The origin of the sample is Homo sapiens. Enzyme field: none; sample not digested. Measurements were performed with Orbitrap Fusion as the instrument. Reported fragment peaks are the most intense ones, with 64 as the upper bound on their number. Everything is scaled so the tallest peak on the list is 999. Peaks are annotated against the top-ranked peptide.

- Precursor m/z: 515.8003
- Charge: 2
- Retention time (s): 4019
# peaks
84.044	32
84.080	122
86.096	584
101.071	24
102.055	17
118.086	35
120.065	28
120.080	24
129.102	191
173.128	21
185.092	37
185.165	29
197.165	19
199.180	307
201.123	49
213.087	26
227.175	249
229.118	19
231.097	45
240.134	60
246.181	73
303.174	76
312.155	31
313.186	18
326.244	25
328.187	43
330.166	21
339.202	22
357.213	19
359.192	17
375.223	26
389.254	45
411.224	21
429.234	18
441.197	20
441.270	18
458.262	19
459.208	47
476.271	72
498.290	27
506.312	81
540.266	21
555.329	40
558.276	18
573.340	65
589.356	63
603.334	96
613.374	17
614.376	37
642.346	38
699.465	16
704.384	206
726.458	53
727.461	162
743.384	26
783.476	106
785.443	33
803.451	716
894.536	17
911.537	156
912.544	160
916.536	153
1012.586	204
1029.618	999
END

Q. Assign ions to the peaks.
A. 120.065 = y1 +T, 458.262 = y4 +PLQ, 642.346 = y6 +PS, 389.254 = b3 +KLF, 573.340 = b5 +PS, 783.476 = b7 +PL, 911.537 = b8 +Q, 102.055 = y1-H2O, 231.097 = y2-NH3, 555.329 = b5-H2O, 84.044 = immonium Q-NH3, 84.080 = immonium K-NH3, 86.096 = immonium L/I, 101.071 = immonium Q, 120.080 = immonium F, 912.544 = b8 13C

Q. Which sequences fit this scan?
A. KLFPSPLQT
Confidence: 98%